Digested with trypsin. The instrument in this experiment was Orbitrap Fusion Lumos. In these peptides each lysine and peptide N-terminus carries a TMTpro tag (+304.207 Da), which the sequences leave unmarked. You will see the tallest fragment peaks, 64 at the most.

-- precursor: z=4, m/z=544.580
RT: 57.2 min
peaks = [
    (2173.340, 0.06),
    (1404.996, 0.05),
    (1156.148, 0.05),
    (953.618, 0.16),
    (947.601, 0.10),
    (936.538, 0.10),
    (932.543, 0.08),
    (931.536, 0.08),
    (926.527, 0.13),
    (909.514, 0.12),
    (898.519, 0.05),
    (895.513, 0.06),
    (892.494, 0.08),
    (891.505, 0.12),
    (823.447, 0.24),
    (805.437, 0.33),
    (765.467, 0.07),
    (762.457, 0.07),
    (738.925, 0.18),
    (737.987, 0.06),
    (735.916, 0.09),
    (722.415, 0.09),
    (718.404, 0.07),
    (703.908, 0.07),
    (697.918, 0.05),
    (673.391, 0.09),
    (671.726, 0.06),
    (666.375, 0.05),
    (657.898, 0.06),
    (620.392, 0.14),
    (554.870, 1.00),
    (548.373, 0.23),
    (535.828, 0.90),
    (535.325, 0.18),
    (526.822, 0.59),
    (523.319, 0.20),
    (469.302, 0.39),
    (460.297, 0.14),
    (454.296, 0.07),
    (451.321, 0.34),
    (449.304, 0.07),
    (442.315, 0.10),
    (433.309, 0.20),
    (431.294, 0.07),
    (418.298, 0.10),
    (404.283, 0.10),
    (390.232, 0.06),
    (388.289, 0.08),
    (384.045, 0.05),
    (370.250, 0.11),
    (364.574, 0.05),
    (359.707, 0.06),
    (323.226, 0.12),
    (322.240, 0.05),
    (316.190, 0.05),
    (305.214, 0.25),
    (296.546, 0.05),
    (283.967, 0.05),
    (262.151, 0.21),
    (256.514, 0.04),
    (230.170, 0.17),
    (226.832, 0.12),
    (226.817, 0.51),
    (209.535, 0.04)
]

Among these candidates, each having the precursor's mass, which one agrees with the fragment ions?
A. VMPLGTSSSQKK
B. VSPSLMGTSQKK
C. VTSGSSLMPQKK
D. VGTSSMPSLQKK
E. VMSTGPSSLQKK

Candidate C: VTSGSSLMPQKK. Matched b and y ions: 4 for A, 3 for B, 8 for C, 3 for D and 4 for E.

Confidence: confident
Annotated peaks: 305.214 -> cleaved tag | 370.250 -> y4³⁺ | 404.283 -> b1 | 433.309 -> y1-H2O | 442.315 -> y2²⁺ | 451.321 -> y1 | 554.870 -> y4²⁺ | 620.392 -> y5²⁺ | 718.404 -> b5-H2O | 805.437 -> b6-H2O | 823.447 -> b6 | 936.538 -> b7